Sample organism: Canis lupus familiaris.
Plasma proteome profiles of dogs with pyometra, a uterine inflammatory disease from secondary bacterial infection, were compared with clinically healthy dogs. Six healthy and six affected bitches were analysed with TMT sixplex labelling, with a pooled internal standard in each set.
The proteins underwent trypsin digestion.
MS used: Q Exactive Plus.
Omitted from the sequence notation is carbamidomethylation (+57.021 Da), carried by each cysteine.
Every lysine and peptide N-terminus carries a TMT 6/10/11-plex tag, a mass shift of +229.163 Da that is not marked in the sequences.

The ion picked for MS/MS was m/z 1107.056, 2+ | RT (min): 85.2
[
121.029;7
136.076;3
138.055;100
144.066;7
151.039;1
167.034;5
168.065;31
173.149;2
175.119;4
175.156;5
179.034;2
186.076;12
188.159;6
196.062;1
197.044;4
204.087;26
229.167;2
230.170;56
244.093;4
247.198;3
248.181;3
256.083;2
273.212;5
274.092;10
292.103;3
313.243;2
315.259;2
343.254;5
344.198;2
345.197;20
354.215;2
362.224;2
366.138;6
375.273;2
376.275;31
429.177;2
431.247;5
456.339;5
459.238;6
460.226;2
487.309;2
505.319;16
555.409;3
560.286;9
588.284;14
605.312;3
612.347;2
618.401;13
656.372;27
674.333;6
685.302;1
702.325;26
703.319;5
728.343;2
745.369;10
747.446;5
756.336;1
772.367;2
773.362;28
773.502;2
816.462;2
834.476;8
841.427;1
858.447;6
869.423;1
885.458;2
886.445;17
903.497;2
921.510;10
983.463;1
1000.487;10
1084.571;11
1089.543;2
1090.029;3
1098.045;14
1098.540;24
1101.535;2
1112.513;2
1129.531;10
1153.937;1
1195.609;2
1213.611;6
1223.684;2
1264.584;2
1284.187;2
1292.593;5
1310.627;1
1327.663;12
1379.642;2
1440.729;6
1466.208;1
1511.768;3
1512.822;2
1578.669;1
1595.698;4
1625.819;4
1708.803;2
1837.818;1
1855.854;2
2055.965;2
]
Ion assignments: 136.076 (Imm-Y), 230.170 (whole tag), 244.093 (int NE), 345.197 (b1), 376.275 (y1), 431.247 (a2), 459.238 (b2), 487.309 (y2-18), 505.319 (y2), 560.286 (a3), 588.284 (b3), 618.401 (y3), 674.333 (a4), 685.302 (b4-17), 702.325 (b4), 745.369 (a5), 747.446 (y4), 756.336 (b5-17), 773.362 (b5), 816.462 (y5-18), 834.476 (y5), 858.447 (a6), 869.423 (b6-17), 886.445 (b6), 903.497 (y6-18), 921.510 (y6), 983.463 (b7-17), 1000.487 (b7), 1084.571 (y7), 1098.045 (prec-18^2), 1098.540 (prec-17^2), 1101.535 (a8), 1112.513 (b8-17), 1129.531 (b8), 1195.609 (y8-18), 1213.611 (y8), 1292.593 (b9), 1310.627 (y9-17), 1327.663 (y9), 1440.729 (y10), 1511.768 (y11), 1578.669 (b12-17), 1595.698 (b12), 1625.819 (y12), 1837.818 (b14)
Proposed sequence: DNENAINEYSSELEK
Confidence: 99%
Alternatives: none close
Calculated mass: 2212.0901 Da; Cleavages seen: 14 of 14; Measured neutral mass: 2212.097 Da; Residues whose order the peaks leave open: none